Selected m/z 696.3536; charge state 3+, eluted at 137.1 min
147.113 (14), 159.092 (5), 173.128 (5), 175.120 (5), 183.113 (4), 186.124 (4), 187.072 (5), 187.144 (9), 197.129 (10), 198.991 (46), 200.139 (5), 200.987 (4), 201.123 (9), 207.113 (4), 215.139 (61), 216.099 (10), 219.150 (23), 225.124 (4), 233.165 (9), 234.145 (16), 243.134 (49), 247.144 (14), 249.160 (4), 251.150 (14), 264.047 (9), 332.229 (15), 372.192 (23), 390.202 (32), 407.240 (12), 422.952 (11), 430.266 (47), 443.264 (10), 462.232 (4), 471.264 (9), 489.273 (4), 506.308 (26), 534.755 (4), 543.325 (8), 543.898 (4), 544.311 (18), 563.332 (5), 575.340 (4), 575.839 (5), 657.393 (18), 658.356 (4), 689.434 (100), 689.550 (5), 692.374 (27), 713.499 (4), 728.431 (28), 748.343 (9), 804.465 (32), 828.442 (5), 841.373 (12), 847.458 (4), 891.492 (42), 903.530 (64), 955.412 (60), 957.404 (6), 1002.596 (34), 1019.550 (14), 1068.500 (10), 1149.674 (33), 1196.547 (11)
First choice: HLGVVGEC(mmts)NIQYALNPVSK - 0.99
Mods: methylthio (MMTS) blocking on C8; Formula: C91H147N25O27S2; Cleavages seen: 15 of 18; Measured neutral mass: 2086.039 Da
Labelled peaks:
147.113: y1
234.145: y2
430.266: y4
544.311: y5
657.393: y6
728.431: y7
891.492: y8
1019.550: y9
251.150: b2
407.240: b4
506.308: b5
563.332: b6
692.374: b7
841.373: b8
955.412: b9
1068.500: b10
534.755: b10²⁺
1196.547: b11
462.232: YALN internal

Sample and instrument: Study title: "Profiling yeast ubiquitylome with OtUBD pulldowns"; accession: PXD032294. The biological material was derived from Saccharomyces cerevisiae. Sample details: material: whole cell lysate, affinity pulldown eluate; medium: YPD; time: mid-exponential phase. The proteins were cleaved with trypsin. Acquired on Q Exactive.